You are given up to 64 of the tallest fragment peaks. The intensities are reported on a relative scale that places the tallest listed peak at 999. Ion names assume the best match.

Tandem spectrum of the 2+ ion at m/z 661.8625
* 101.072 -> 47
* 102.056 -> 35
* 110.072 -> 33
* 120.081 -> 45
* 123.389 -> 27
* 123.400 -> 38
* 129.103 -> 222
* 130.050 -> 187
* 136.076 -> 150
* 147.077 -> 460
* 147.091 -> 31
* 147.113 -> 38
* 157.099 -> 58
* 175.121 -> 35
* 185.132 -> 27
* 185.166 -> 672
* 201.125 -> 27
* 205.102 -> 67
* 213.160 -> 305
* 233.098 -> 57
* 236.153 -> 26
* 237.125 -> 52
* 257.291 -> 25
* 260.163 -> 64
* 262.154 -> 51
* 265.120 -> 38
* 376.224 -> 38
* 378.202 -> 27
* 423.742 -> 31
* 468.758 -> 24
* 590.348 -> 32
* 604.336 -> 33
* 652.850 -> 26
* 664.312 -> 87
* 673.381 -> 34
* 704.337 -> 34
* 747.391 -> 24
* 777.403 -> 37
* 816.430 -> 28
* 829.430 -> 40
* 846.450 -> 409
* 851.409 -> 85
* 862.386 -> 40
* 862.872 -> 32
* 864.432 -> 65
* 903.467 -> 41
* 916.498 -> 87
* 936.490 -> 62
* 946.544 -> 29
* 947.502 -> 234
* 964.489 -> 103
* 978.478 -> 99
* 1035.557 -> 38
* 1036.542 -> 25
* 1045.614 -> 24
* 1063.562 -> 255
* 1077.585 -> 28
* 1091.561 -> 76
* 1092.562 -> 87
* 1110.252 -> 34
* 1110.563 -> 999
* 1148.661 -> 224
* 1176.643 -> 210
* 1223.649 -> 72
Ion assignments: 147.077: y_1, 260.163: y_2, 846.450: y_7, 947.502: y_8, 1110.563: y_9, 1223.649: y_10, 213.160: b_2, 376.224: b_3, 916.498: b_8, 1063.562: b_9, 1176.643: b_10, 130.050: y_1-NH3, 829.430: y_7-NH3, 1092.562: y_9-H2O, 185.166: a_2, 652.850: prec-H2O²⁺, 237.125: int(YT-CO), 265.120: int(YT), 378.202: int(IYT), 101.072: imm(Q), 102.056: imm(E), 120.081: imm(F), 136.076: imm(Y)
Proposed peptide: VIYTPRGEFIQ 0.99
Molecular formula: C62H95N15O17; Error: +5.6 ppm; Matched intensity: 68%; Bonds covered: 7 of 10; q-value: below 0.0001; From protein: Spore germination YpeB (DEACI_0389, A0A8S0WE16); Residues: 449-459; Neutral mass: 1321.710 Da
Apparently also in the isolation window: TMLNSISMEAAR [z=2] - 175.121: y_1, 233.098: b_2, 664.312: y_6, 864.432: y_8, 978.478: y_9, 1091.561: y_10

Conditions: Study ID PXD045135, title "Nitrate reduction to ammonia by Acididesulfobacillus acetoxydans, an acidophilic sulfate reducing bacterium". The analysed material came from Acididesulfobacillus acetoxydans. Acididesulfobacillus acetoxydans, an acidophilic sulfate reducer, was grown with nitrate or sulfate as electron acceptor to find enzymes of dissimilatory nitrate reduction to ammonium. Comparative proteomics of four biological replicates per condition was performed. Sample conditions: strain: DSM 29876; material: cells; medium: anoxic basal medium with glycerol and yeast extract; time: mid-exponential phase; treatment: sulfate as electron acceptor (20 mM sulfate). For digestion, trypsin was used. The fragmentation method was HCD, and the measurements were made on Orbitrap Exploris 480.